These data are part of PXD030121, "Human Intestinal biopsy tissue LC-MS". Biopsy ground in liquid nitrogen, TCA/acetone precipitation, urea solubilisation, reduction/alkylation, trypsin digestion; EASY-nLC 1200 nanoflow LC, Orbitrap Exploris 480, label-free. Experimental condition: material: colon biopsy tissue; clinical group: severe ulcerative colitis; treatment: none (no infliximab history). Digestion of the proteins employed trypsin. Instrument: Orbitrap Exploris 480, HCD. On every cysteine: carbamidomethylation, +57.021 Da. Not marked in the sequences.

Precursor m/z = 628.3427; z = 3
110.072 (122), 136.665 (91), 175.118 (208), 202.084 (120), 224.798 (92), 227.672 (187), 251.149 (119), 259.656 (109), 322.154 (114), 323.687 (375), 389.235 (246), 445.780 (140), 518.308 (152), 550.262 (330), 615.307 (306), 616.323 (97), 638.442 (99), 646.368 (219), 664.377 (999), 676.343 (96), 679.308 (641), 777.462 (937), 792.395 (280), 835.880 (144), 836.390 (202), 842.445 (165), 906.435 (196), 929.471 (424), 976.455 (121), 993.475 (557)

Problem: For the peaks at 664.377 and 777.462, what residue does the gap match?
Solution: Between the peaks lies a gap of 113.085, matching leucine or isoleucine (L/I), for which the residue mass is 113.084.

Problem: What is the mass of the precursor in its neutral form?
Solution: Neutral mass = 3 × (m/z − 1.00728) = 1882.006 Da.

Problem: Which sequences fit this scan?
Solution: HLIATQLLSNLEDIM(ox)R
Confidence: 0.90
Alternatives: none

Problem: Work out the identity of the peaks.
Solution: 175.118: y1 | 322.154: y2 | 550.262: y4 | 679.308: y5 | 792.395: y6 | 906.435: y7 | 993.475: y8 | 251.149: b2 | 664.377: b6 | 777.462: b7 | 389.235: b7++ | 445.780: b8++ | 615.307: y5-CH4SO | 929.471: y8-CH4SO | 976.455: y8-NH3 | 518.308: b5-H2O | 259.656: b5-H2O++ | 646.368: b6-H2O | 323.687: b6-H2O++ | 202.084: internal SN | 110.072: immonium H

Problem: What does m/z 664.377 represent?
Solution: The ion b6 gives the peak at m/z 664.377; it corresponds to the first 6 residues (HLIATQ), charge 1+.

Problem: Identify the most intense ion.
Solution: For m/z 664.377, the assignment is b6: the first 6 residues (HLIATQ), charge 1+.

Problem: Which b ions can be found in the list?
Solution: b2, b6, b7 and b8.

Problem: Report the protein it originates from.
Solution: Adhesion G protein-coupled receptor E5 (ADGRE5, P48960), residues 324 to 339.